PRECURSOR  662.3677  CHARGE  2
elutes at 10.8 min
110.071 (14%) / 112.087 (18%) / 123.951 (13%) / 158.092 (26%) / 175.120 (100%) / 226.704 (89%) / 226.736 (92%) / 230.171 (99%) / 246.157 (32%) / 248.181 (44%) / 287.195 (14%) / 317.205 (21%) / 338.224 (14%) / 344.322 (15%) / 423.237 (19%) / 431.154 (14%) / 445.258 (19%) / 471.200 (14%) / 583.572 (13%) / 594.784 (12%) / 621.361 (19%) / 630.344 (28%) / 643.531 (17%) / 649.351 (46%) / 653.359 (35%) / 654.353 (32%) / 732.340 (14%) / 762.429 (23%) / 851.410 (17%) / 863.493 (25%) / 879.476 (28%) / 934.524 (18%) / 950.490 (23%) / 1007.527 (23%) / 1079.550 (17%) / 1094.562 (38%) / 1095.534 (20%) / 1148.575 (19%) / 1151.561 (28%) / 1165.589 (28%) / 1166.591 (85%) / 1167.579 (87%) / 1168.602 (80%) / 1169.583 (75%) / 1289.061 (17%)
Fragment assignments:
mz,ion
112.087,imm(R-NH3)
158.092,y1-NH3
175.120,y1
230.171,tag ion
317.205,b1
445.258,b2
621.361,a4
649.351,b4
653.359,p-H2O++
762.429,b5
863.493,b6
879.476,y8
934.524,b7
1007.527,y9
Proposed sequence: (tmt)-SQGFITAQSR - 0.99
Modified residues: a TMT 6/10/11-plex tag on the N-terminus | Chemical formula: C54[13C]4H95N16[15N]O18 | Error: +4.8 ppm | Matched intensity: 33% | Bonds covered: 7 of 9 | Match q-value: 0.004 | Residues the ladder does not order: G3-F4, Q8-S9

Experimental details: The sample derives from Arabidopsis thaliana. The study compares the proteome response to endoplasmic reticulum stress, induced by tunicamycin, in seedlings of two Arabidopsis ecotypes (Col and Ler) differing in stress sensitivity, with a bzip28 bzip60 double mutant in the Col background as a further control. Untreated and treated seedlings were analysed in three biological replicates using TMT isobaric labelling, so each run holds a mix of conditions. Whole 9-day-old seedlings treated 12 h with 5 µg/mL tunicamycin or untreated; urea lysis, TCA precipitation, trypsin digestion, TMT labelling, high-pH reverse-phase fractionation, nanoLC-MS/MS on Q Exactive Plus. enzyme=trypsin. The method of fragmentation was HCD.